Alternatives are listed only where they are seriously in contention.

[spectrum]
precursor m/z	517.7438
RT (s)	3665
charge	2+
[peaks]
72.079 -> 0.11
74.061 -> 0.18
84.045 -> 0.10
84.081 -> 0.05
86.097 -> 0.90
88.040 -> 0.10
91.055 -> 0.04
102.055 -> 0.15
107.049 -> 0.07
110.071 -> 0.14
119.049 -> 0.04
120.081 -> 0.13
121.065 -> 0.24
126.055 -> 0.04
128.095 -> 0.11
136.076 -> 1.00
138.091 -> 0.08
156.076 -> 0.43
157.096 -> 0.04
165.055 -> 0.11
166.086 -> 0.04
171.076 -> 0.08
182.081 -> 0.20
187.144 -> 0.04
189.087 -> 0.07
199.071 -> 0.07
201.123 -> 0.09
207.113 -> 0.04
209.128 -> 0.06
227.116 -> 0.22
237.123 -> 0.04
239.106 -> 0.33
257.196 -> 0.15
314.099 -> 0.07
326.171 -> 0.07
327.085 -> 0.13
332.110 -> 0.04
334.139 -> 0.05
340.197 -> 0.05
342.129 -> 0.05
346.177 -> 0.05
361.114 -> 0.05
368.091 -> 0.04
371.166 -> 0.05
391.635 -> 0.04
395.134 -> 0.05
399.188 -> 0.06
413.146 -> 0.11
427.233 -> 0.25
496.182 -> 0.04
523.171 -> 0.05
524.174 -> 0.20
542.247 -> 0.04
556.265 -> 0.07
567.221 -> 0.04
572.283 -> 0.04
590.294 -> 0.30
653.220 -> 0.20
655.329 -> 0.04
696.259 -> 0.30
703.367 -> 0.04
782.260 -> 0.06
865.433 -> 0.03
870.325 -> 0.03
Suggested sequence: ESDLYSLAH
Assignment confidence: confident, 99%
Close rivals: none found
Modifications: none
Chemical formula: C45H67N11O17
Precursor error: +1.4 ppm
Bond coverage: 6 of 8
From protein: Nuclear protein 1 (NUPR1, O60356)
Taxon: Homo sapiens
Order not shown by the fragments: E1-D3
Ion assignments: 84.045 [imm. E-H2O] | 86.097 [imm. L/I] | 88.040 [imm. D] | 102.055 [a1+] | 110.071 [imm. H] | 136.076 [imm. Y] | 156.076 [y1+] | 189.087 [a2+] | 199.071 [b2-H2O+] | 201.123 [internal-SL] | 227.116 [y2+] | 314.099 [b3-H2O+] | 332.110 [b3+] | 340.197 [y3+] | 427.233 [y4+] | 572.283 [y5-H2O+] | 590.294 [y5+] | 703.367 [y6+]

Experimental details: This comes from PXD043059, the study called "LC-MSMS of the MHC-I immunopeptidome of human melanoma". Sampled organism(s): Homo sapiens. Sample details: extract: MHC class I immunoprecipitated peptides. Prep note: protease digestion skipped. Data acquired on orbitrap.